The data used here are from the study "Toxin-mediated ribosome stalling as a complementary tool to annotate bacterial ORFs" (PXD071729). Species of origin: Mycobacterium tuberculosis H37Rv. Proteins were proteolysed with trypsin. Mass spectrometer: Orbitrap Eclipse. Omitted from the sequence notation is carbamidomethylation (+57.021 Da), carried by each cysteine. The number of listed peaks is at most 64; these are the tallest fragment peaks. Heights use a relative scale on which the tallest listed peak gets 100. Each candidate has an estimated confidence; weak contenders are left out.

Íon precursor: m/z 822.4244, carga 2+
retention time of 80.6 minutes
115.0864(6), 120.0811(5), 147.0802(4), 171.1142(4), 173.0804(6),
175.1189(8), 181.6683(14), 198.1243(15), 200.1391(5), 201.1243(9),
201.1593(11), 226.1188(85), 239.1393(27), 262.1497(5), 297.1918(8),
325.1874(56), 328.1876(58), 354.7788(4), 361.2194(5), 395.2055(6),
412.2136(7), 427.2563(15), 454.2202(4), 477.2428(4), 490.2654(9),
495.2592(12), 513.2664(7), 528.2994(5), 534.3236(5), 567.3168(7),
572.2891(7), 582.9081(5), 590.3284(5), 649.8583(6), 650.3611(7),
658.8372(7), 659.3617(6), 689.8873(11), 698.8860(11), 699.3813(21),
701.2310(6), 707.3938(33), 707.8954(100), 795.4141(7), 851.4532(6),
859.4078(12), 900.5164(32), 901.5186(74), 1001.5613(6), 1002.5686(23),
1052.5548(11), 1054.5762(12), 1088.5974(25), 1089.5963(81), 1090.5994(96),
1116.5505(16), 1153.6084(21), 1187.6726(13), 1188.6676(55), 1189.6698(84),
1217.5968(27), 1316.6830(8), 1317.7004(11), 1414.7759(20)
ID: [Acetyl]-TIAVTGSIATDHLM[Oxidation]R (high, 90%)
Mods: acetylation on the N-terminus and oxidation on M14; Formula: C69H118N20O24S; Calculated mass: 1642.8349 Da; Precursor error: -0.4 ppm; Share of listed intensity explained: 15%; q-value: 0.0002; Neutral mass: 1642.834 Da; Order not shown by the fragments: T1-A3, G6-I8, A9-M14
Explained peaks:
115.0864(6) [unassigned], 120.0811(5) [unassigned], 147.0802(4) [unassigned], 171.1142(4) [unassigned], 173.0804(6) [unassigned],
175.1189(8) [y1], 181.6683(14) [unassigned], 198.1243(15) [unassigned], 200.1391(5) [unassigned], 201.1243(9) [unassigned],
201.1593(11) [unassigned], 226.1188(85) [unassigned], 239.1393(27) [b2-H2O], 262.1497(5) [unassigned], 297.1918(8) [unassigned],
325.1874(56) [unassigned], 328.1876(58) [b3], 354.7788(4) [unassigned], 361.2194(5) [unassigned], 395.2055(6) [unassigned],
412.2136(7) [unassigned], 427.2563(15) [b4], 454.2202(4) [unassigned], 477.2428(4) [unassigned], 490.2654(9) [unassigned],
495.2592(12) [unassigned], 513.2664(7) [unassigned], 528.2994(5) [b5], 534.3236(5) [unassigned], 567.3168(7) [b6-H2O],
572.2891(7) [unassigned], 582.9081(5) [unassigned], 590.3284(5) [unassigned], 649.8583(6) [unassigned], 650.3611(7) [unassigned],
658.8372(7) [y12^2], 659.3617(6) [unassigned], 689.8873(11) [unassigned], 698.8860(11) [unassigned], 699.3813(21) [unassigned],
701.2310(6) [unassigned], 707.3938(33) [unassigned], 707.8954(100) [unassigned], 795.4141(7) [y7-CH4SO], 851.4532(6) [unassigned],
859.4078(12) [y7], 900.5164(32) [unassigned], 901.5186(74) [unassigned], 1001.5613(6) [unassigned], 1002.5686(23) [unassigned],
1052.5548(11) [y10-CH4SO], 1054.5762(12) [unassigned], 1088.5974(25) [unassigned], 1089.5963(81) [unassigned], 1090.5994(96) [unassigned],
1116.5505(16) [y10], 1153.6084(21) [unassigned], 1187.6726(13) [unassigned], 1188.6676(55) [unassigned], 1189.6698(84) [unassigned],
1217.5968(27) [y11], 1316.6830(8) [unassigned], 1317.7004(11) [unassigned], 1414.7759(20) [unassigned]